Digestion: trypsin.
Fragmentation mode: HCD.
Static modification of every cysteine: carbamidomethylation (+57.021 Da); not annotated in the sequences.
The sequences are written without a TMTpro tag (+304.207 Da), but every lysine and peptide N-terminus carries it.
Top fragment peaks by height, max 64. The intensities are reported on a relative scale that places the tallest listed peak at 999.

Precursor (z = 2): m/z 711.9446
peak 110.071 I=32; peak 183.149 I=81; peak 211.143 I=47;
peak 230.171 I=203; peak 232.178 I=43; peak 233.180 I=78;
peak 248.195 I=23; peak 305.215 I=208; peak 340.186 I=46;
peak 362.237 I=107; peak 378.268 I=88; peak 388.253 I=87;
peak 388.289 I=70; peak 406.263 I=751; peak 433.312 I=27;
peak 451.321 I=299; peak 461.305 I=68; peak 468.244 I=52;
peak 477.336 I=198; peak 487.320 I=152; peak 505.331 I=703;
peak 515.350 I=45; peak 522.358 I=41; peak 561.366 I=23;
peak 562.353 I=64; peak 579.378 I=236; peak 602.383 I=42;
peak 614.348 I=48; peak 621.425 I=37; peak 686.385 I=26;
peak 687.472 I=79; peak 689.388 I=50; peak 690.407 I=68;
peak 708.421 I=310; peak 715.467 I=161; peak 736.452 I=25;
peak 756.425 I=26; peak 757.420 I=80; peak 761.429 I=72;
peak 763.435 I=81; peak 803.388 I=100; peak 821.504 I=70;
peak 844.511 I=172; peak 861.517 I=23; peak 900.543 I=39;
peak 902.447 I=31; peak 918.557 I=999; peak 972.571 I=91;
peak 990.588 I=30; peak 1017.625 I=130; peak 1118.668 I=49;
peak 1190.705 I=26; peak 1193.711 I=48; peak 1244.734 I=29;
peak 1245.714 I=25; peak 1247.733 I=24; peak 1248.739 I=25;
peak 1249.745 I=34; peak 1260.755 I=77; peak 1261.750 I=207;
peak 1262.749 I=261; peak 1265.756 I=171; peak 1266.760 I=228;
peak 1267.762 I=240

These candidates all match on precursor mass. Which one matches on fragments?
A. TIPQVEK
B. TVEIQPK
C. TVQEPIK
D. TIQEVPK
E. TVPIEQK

E, which is TVPIEQK. Matched b and y ions: 4 for A, 6 for B, 6 for C, 4 for D and 12 for E.

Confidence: 0.99
Fragment matches: internal-PI-CO at 183.149 | internal-PI at 211.143 | tag ion at 305.215 | internal-PIE at 340.186 | a(1) at 378.268 | b(1) at 406.263 | y(1)-H2O at 433.312 | y(1) at 451.321 | internal-PIEQ at 468.244 | a(2) at 477.336 | b(2)-H2O at 487.320 | b(2) at 505.331 | y(2)-H2O at 561.366 | y(2)-NH3 at 562.353 | y(2) at 579.378 | b(3) at 602.383 | a(4) at 687.472 | y(3)-H2O at 690.407 | y(3) at 708.421 | b(4) at 715.467 | y(4) at 821.504 | b(5) at 844.511 | y(5)-H2O at 900.543 | y(5) at 918.557 | b(6) at 972.571 | y(6) at 1017.625